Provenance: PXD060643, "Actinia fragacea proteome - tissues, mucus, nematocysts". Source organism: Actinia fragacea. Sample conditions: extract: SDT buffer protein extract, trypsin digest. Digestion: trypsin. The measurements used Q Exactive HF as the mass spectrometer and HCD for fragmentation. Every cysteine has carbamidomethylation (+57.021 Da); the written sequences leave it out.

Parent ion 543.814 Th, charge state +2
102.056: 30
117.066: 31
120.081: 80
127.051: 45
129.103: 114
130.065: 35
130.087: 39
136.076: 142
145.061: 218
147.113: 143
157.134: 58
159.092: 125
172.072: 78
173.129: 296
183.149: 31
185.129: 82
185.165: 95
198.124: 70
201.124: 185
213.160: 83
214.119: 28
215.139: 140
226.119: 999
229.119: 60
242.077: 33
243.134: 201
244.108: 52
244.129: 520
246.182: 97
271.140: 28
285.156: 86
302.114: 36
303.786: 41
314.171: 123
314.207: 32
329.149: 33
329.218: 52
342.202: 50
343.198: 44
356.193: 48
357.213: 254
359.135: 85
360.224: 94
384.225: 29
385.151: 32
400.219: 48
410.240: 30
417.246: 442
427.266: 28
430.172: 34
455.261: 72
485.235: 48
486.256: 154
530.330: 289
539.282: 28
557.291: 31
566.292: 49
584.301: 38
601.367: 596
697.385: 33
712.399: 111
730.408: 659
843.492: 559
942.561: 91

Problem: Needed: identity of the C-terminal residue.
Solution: Lysine, written K.

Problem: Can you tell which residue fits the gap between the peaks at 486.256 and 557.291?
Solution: Gap: 71.035 | Match: alanine (A) | Residue mass: 71.037

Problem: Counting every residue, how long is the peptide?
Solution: Residue count: 10.

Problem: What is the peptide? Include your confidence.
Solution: [Carbamyl]-TVLEALGNVK - 90%

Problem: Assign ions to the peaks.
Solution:
immonium E: 102.06
a1: 117.07
y1-H2O: 129.10
y1-NH3: 130.09
b1: 145.06
y1: 147.11
int. AL-CO: 157.13
int. GN: 172.07
int. AL: 185.13
int. VL-CO: 185.17
int. VL: 213.16
int. NV: 214.12
int. LE-CO: 215.14
b2-H2O: 226.12
int. LE: 243.13
b2: 244.13
y2: 246.18
int. GNV: 271.14
int. LGN: 285.16
int. LEA: 314.17
a3: 329.22
int. VLE: 342.20
y3-NH3: 343.20
int. ALGN: 356.19
b3: 357.21
y3: 360.22
int. LGNV: 384.23
y4-NH3: 400.22
y4: 417.25
b4: 486.26
y5: 530.33
b5-H2O: 539.28
b5: 557.29
y6: 601.37
y7-H2O: 712.40
y7: 730.41
y8: 843.49
y9: 942.56

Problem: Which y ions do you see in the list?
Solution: y1, y2, y3, y4, y5, y6, y7, y8 and y9.

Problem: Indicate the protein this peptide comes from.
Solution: DELTA-actitoxin-Ate1a (P61915, Actinia tenebrosa), residues 56 to 65; number of other genes with the same peptide: 2.